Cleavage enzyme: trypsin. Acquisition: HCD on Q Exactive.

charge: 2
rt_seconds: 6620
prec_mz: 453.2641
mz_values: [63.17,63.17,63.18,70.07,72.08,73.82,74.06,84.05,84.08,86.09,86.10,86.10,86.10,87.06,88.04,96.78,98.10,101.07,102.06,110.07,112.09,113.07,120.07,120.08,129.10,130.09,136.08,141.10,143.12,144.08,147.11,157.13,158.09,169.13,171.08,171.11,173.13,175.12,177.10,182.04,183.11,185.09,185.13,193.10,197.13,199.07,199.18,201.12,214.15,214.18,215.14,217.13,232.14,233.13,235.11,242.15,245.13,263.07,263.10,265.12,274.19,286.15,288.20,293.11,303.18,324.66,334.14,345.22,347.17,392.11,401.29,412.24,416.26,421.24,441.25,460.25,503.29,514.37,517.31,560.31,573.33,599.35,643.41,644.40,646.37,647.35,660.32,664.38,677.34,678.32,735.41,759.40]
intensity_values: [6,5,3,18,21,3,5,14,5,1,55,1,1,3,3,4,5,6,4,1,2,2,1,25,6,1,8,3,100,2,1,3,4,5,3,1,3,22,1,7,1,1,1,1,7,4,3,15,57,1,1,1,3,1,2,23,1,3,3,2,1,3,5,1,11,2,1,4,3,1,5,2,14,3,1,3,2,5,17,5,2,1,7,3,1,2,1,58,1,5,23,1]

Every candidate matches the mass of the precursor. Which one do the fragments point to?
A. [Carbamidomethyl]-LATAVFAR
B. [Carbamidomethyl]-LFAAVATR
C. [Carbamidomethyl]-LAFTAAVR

C
Matched b and y ions: 5 for A, 5 for B and 9 for C.

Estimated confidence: highly likely, 85%
Explained peaks: immonium V = 72.08 | immonium T = 74.06 | immonium L/I = 86.10 | immonium R-NH3 = 112.09 | immonium F = 120.08 | a1 = 143.12 | y1-NH3 = 158.09 | b1 = 171.11 | y1 = 175.12 | a2 = 214.15 | b2 = 242.15 | y2 = 274.19 | y3 = 345.22 | y4 = 416.26 | y5 = 517.31 | y6-H2O = 646.37 | y6-NH3 = 647.35 | y6 = 664.38 | y7 = 735.41